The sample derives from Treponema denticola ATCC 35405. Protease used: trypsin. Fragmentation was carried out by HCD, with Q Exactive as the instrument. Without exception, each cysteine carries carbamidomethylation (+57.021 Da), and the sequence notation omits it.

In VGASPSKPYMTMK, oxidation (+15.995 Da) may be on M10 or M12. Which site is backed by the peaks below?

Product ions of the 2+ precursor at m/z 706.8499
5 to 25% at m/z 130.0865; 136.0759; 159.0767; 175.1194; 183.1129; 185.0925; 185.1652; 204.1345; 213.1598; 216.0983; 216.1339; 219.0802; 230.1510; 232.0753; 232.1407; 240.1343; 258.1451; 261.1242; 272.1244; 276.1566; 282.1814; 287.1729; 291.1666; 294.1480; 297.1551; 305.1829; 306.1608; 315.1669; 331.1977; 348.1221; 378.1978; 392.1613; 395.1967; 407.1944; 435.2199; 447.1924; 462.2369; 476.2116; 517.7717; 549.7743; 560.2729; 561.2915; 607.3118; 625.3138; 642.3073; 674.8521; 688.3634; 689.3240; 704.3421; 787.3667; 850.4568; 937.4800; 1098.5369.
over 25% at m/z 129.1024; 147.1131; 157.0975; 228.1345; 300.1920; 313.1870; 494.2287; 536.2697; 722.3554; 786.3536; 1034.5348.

The modified residue is M12: VGASPSKPYMTM(+15.99)K. For y2 at 294.1480 and y3 at 395.1967, M12 gives a match and placement on M10 gives none.

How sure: 98%
Fragment ions: 129.1024 (a2), 157.0975 (b2), 722.3554 (y6-CH4SO), 147.1131 (y1), 313.1870 (internal PSK), 228.1345 (b3), 786.3536 (y6), 1034.5348 (y9-CH4SO), 130.0865 (y1-NH3), 216.0983 (internal GAS), 517.7717 (y9-CH4SO^2+), 297.1551 (b4-H2O), 272.1244 (internal SPS), 704.3421 (internal PSKPYM), 331.1977 (y3-CH4SO), 294.1480 (y2), 1098.5369 (y9), 315.1669 (b4), 937.4800 (y8-CH4SO), 462.2369 (y4-CH4SO), 136.0759 (imm Y), 230.1510 (y2-CH4SO), 674.8521 (precursor-CH4SO^2+), 549.7743 (y9^2+), 287.1729 (a4), 850.4568 (y7-CH4SO), 395.1967 (y3), 392.1613 (internal PYM)